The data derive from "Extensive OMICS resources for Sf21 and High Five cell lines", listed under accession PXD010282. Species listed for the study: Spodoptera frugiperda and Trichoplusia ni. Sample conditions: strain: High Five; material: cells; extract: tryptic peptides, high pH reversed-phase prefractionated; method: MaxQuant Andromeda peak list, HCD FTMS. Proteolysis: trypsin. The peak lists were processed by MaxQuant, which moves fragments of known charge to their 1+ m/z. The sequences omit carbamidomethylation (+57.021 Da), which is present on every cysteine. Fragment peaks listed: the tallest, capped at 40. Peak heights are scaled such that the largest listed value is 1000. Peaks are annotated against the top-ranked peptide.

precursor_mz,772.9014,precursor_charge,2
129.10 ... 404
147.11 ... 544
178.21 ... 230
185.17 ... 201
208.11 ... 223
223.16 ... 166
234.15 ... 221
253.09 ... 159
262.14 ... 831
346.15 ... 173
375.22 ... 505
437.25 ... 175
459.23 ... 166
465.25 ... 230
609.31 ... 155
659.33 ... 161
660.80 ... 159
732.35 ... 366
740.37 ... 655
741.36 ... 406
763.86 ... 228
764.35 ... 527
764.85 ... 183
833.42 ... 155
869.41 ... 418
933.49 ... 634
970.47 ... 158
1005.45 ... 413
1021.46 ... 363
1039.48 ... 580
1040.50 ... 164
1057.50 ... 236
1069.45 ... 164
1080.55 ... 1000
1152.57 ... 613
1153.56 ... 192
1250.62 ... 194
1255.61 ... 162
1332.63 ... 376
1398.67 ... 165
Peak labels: 129.10 y1-H2O; 147.11 y1; 185.17 a2; 253.09 internal-DH; 262.14 y2; 375.22 y3; 437.25 a4; 465.25 b4; 609.31 y10++; 741.36 b6; 869.41 b7; 933.49 y8; 970.47 b8; 1039.48 b9-H2O; 1057.50 b9; 1080.55 y9; 1152.57 b10-H2O; 1153.56 b10-NH3; 1332.63 y11; 1398.67 b12
Peptide: IVDHFEQTSIIDK
Estimated confidence: 0.99
Alternative assignments: nothing close
Modified residues: none; Formula: C69H109N17O23; Calculated mass: 1543.7882 Da; Precursor error: +0.0 ppm; Explained intensity: 61%; Bond coverage: 11 of 12; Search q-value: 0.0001; Species: Trichoplusia ni; Residues the ladder does not order: I1-V2